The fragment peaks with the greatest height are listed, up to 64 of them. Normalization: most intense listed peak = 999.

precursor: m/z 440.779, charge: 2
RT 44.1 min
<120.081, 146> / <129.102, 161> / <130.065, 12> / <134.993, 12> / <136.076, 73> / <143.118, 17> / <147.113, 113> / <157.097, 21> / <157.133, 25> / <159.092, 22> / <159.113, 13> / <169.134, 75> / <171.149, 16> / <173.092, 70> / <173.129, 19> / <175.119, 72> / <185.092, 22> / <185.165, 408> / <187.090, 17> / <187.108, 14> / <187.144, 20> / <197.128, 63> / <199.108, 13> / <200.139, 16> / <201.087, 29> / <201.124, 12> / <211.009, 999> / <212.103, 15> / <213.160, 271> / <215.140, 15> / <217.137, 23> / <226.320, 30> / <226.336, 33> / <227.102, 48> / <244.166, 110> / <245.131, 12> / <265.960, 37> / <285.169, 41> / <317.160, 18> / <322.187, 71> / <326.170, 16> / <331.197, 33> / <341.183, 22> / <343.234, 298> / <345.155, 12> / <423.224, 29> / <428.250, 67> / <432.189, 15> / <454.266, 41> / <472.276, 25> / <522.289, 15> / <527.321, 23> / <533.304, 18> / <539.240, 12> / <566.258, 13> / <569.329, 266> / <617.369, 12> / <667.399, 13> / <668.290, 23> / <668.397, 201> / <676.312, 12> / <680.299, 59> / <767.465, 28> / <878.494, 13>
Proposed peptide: LVVPEPVK
ID confidence: 99%
Competing matches: -
PTMs: none
Intensity explained: 43%
Protein: N-terminal EF-hand calcium-binding protein 2 (Necab2, F1LQY6)
Position in protein: 230-237
Organism: Rattus norvegicus
Precursor neutral mass: 879.543 Da
Order taken from the database: P6-V7
What each peak is: 129.102: y1-H2O | 147.113: y1 | 185.165: a2 | 213.160: b2 | 285.169: y5++ | 326.170: internal VPE | 343.234: y3 | 423.224: internal VPEP | 454.266: y4-H2O | 472.276: y4 | 569.329: y5 | 617.369: b6-H2O | 668.397: y6 | 767.465: y7

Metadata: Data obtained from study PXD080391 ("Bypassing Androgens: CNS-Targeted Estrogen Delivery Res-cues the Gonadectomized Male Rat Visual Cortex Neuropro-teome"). Taxon: Rattus norvegicus. Digestion of the proteins employed trypsin. Acquisition was done on Orbitrap Exploris 480.